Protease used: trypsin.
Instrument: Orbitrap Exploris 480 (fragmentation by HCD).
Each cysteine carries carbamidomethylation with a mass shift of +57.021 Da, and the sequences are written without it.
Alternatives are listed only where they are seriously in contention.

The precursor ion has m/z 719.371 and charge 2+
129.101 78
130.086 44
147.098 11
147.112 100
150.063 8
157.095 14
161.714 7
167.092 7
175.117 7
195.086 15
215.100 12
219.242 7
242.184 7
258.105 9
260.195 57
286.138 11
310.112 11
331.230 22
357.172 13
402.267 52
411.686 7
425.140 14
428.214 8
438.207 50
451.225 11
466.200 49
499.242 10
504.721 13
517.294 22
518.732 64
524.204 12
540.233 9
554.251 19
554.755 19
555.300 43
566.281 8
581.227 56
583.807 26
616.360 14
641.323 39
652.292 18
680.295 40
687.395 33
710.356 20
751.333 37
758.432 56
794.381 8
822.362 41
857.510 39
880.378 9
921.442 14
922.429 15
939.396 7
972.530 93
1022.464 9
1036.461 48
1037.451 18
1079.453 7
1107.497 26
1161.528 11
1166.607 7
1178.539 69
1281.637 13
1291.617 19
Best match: GVDGHDVAAVDAAIK
How sure: firm
Elemental formula: C61H100N18O22 | Calculated mass: 1436.7260 Da | Explained intensity: 87% | Backbone bonds with an ion: 13 of 14 | Observed mass: 1436.727 Da
Interpreted peaks:
* 129.101 = a2
* 130.086 = y1-NH3
* 147.112 = y1
* 157.095 = b2
* 167.092 = internal GH-CO
* 195.086 = internal GH
* 215.100 = internal VD
* 242.184 = y2-H2O
* 258.105 = internal DAA
* 260.195 = y2
* 286.138 = internal DVA
* 310.112 = internal DGH
* 331.230 = y3
* 357.172 = internal DVAA
* 402.267 = y4
* 411.686 = b9(2+)
* 425.140 = internal DGHD
* 438.207 = a5
* 466.200 = b5
* 517.294 = y5
* 518.732 = b11(2+)
* 554.251 = b12(2+)
* 554.755 = b12(2+) 13C
* 555.300 = y11(2+)
* 581.227 = b6
* 583.807 = y12(2+)
* 616.360 = y6
* 641.323 = y13(2+)
* 680.295 = b7
* 687.395 = y7
* 710.356 = precursor-H2O(2+)
* 751.333 = b8
* 758.432 = y8
* 822.362 = b9
* 857.510 = y9
* 921.442 = b10
* 972.530 = y10
* 1036.461 = b11
* 1107.497 = b12
* 1166.607 = y12
* 1178.539 = b13
* 1281.637 = y13
* 1291.617 = b14